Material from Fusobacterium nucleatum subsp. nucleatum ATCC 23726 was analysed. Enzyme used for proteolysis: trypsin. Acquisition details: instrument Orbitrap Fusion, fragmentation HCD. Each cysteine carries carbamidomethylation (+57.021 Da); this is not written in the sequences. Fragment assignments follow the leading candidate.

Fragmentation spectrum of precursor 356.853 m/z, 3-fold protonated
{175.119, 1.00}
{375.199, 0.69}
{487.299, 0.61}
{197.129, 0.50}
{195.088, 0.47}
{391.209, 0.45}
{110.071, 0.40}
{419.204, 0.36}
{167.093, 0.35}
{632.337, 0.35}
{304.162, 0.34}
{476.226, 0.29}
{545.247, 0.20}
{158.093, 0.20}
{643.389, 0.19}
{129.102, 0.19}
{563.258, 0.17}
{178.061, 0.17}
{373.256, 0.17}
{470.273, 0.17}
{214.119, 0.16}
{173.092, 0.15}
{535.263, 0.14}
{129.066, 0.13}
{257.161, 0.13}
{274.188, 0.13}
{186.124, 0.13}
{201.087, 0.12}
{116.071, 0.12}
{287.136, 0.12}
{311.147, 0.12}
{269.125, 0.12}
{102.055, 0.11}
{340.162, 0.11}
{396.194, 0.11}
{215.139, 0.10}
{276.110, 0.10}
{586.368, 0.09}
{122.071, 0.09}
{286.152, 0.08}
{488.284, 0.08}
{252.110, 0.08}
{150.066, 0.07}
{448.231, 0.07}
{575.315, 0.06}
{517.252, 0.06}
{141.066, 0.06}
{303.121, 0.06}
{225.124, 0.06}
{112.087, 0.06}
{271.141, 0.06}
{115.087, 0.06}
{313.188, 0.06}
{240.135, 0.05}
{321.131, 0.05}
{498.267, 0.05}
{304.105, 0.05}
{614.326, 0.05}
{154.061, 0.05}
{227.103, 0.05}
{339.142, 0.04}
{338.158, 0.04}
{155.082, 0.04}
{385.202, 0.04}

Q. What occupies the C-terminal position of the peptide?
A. It is arginine (R).

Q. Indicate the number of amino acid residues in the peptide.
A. 10 residues.

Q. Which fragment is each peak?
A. 175.119 y1 +R; 304.162 y2 +E; 375.199 y3 +A; 488.284 y4 +L; 575.315 y5 +S; 632.337 y6 +G; 385.202 y7^2 +H; 158.093 y1-NH3; 286.152 y2-H2O; 287.136 y2-NH3; 470.273 y4-H2O; 614.326 y6-H2O; 225.124 b2-H2O; 419.204 b4-H2O; 476.226 b5-H2O; 563.258 b6-H2O; 102.055 a1; 215.139 a2; 167.093 GH-CO internal; 173.092 AE-CO internal; 195.088 GH internal; 201.087 AE internal; 252.110 GHG internal; 339.142 GHGS internal; 110.071 immonium H; 112.087 immonium R-NH3

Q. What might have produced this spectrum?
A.
  ELGHGSLAER	near certain, 99%
Looks chimeric with: AGVNVVR (2+), giving 129.066 b2; 274.188 y2; 373.256 y3; 487.299 y4; 586.368 y5; 643.389 y6